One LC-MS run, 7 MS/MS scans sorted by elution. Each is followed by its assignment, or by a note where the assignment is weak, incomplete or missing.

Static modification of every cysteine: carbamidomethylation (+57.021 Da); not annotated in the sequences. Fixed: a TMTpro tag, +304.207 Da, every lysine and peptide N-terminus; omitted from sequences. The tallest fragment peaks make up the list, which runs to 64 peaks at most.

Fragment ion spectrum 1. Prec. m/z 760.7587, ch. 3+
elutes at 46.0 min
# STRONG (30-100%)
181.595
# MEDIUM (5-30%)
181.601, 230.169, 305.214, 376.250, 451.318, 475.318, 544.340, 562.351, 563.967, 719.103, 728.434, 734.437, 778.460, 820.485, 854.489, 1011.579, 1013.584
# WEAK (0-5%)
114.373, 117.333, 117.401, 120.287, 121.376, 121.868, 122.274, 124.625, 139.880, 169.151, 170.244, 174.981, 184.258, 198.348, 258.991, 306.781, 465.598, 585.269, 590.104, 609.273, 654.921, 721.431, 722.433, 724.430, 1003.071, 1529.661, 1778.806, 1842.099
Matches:
  AVS(+79.97)PTETKPTEK (70%)
  AVSPT(+79.97)ETKPTEK (10%)
  AVSPTET(+79.97)KPTEK (5%)
Annotation, taking the likeliest candidate: 778.460: y4 | 544.340: b3-H3PO4 | 305.214: tag ion | 376.250: b1 | 562.351: y2-H2O | 854.489: y10-H3PO4++ | 451.318: y1 | 475.318: b2

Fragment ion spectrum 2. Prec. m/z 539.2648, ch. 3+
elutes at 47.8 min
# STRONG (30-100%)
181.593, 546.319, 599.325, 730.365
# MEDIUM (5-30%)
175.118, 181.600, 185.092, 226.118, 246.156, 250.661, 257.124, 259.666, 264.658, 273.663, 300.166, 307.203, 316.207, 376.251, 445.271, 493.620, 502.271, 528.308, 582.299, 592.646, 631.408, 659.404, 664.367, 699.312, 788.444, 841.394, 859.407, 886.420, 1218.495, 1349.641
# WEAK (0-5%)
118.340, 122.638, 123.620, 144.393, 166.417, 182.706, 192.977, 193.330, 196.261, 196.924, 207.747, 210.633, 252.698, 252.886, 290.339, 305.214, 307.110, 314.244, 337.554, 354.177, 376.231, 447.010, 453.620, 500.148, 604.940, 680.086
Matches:
  AS(+79.97)TIEMPQQAR (85%)
  AST(+79.97)IEMPQQAR (10%)
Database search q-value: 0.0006
Annotation, taking the likeliest candidate: 599.325: y5 | 546.319: b3-H3PO4 | 730.365: y6 | 788.444: b5-H3PO4 | 300.166: y5++ | 659.404: b4-H3PO4 | 859.407: y7 | 502.271: y4 | 376.251: b1 | 445.271: b2-H3PO4 | 226.118: internal PQ | 582.299: y5-NH3 | 841.394: y7-H2O | 886.420: b5 | 175.118: y1 | 246.156: y2 | 257.124: internal QQ | 305.214: tag ion | 354.177: internal PQQ

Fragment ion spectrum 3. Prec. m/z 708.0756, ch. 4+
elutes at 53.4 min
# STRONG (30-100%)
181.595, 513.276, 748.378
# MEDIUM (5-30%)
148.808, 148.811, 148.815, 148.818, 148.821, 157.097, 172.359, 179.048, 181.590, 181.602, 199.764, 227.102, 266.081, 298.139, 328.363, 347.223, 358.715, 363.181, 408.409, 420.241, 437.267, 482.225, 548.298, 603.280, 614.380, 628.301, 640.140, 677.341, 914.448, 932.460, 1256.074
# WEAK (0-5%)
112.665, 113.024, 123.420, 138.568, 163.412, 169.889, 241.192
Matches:
  DQEAPSPEALPSPGQES(+79.97)PDGPSPR (80%)
  DQEAPSPEALPS(+79.97)PGQESPDGPSPR (10%)
Annotation, taking the likeliest candidate: 748.378: b4 | 513.276: y5 | 677.341: b3 | 298.139: internal EAP | 548.298: b2 | 603.280: y12-H3PO4++ | 420.241: b1 | 914.448: b6-H2O | 932.460: b6 | 628.301: y6 | 482.225: internal PSPEA | 363.181: y7++

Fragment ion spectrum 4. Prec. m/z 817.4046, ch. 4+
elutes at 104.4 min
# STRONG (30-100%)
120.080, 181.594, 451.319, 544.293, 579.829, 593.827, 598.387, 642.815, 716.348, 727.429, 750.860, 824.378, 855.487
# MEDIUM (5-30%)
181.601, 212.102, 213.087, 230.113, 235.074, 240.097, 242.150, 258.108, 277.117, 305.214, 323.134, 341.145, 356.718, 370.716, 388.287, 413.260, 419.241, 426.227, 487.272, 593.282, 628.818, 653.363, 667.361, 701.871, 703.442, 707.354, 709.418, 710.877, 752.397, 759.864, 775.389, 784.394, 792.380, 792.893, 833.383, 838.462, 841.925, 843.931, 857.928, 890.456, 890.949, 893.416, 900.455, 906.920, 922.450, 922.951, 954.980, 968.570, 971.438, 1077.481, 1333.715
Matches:
  RIEGGSS(+79.97)NVFSM(+15.99)FEQTQIQEFK (50%)
  RIEGGS(+79.97)SNVFSM(+15.99)FEQTQIQEFK (45%)
Annotation, taking the likeliest candidate: 598.387: y2 | 451.319: y1 | 120.080: immonium F | 727.429: y3 | 642.815: b9++ | 855.487: y4 | 593.827: b9-H3PO4++ | 824.378: b12-H2O++ | 750.860: b11-H2O++ | 544.293: b8-H3PO4++ | 716.348: b10++ | 667.361: b10-H3PO4++ | 784.394: b12-H3PO4++ | 710.877: b11-H3PO4++ | 230.113: internal QT | 838.462: y4-NH3 | 833.383: b12++ | 968.570: y5 | 922.951: b14-H3PO4++ iso1 | 709.418: y3-H2O | 971.438: b14++ | 212.102: internal QT-H2O | 305.214: tag ion | 922.450: b14-H3PO4++ | 857.928: b13-H3PO4++ | 277.117: internal FE | 419.241: y4-H2O++ | 242.150: internal QI | 240.097: internal EQ-H2O | 906.920: b13++ | 235.074: internal SM(+15.99) | 703.442: b3 | 487.272: b7-H3PO4++ | 258.108: internal EQ | 593.282: b8++ | 1333.715: b10-H3PO4 | 759.864: b11++ | 1077.481: b16-NH3++

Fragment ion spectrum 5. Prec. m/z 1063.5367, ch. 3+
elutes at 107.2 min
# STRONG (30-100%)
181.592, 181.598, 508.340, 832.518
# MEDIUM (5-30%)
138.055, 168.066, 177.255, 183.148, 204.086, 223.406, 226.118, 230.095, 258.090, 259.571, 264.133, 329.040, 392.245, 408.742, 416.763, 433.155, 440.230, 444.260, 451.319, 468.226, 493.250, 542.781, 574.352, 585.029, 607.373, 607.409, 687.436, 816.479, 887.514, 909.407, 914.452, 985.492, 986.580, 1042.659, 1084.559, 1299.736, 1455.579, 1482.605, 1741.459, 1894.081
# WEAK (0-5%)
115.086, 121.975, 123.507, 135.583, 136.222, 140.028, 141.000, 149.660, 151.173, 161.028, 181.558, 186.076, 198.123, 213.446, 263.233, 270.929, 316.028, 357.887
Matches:
  SIS(+79.97)LEAVGSAGCEMLPCPIPQVGK (98%)
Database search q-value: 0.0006
Annotation: 832.518: y5 | 508.340: y2 | 607.409: y3 | 887.514: b6-H3PO4 | 816.479: b5-H3PO4 | 985.492: b6 | 451.319: y1 | 914.452: b5 | 1299.736: y9 | 1084.559: b7 | 986.580: b7-H3PO4 | 468.226: internal LPCP | 687.436: b4-H3PO4 | 416.763: y5++ | 574.352: b3-H3PO4 | 1042.659: y7 | 392.245: b1

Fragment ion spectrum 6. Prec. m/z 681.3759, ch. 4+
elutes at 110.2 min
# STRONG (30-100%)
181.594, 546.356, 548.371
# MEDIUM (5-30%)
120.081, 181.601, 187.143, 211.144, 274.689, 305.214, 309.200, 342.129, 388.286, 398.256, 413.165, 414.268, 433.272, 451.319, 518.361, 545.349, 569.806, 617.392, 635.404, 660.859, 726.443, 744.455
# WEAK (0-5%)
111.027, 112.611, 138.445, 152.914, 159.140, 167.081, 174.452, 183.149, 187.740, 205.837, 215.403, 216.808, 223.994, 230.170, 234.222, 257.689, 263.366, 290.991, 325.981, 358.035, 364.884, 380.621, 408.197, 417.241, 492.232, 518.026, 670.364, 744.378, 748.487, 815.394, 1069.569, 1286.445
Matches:
  QIPTPEDAVTILAGS(+79.97)PLSPK (60%)
  QIPTPEDAVTILAGSPLS(+79.97)PK (25%)
  other (15%)
Annotation, taking the likeliest candidate: 546.356: b2 | 548.371: y2 | 451.319: y1 | 433.272: b1 | 274.689: y2++ | 744.455: b4 | 342.129: internal PED | 726.443: b4-H2O | 635.404: y3 | 305.214: tag ion | 309.200: y3-H2O++ | 617.392: y3-H2O | 413.165: internal PEDA | 518.361: a2 | 414.268: y5-H2O++ | 748.487: y4

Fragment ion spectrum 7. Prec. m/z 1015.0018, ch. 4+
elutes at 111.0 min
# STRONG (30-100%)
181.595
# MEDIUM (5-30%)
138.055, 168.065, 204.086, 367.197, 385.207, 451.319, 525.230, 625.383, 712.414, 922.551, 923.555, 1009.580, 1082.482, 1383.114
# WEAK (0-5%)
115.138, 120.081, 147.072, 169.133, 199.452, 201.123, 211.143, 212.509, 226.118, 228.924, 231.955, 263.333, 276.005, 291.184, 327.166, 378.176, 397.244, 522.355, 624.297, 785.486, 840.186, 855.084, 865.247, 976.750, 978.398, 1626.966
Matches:
  S(+79.97)NTTS(+79.97)PQPQTDTFSLADVPSVTPVLSPLSSSK (10%)
  SNTT(+79.97)S(+79.97)PQPQTDTFSLADVPSVTPVLSPLSSSK (10%)
  SNT(+79.97)TS(+79.97)PQPQTDTFSLADVPSVTPVLSPLSSSK (10%)
  SNTTS(+79.97)PQPQTDTFSLADVPSVT(+79.97)PVLSPLSSSK (10%)
  other (60%)
Annotation, taking the likeliest candidate: 923.555: y6 iso1 | 922.551: y6 | 712.414: y4 | 625.383: y3 | 451.319: y1 | 1009.580: y7 | 1082.482: b7-H3PO4 | 120.081: immonium F

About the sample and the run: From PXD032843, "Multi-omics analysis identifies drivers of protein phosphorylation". The origin of the sample is Mus musculus. The study asks which genetic factors drive protein phosphorylation across genetically diverse mice. Heart, kidney and liver from one male and one female mouse of each of 58 Collaborative Cross strains were profiled for proteins, phosphopeptides and transcripts. Phosphorylation QTL were mapped and mediation analysis identified kinases and other regulators. Each run is a TMT multiplex of many mice. Sample details: strain: Collaborative Cross strains (mixed in multiplex); material: heart; treatment: fasted 6 hours; extract: Fe-NTA phosphopeptide enrichment; multiplexed samples: male and female mice of 58 Collaborative Cross strains plus pooled reference. Protease: trypsin. The fragmentation method was HCD.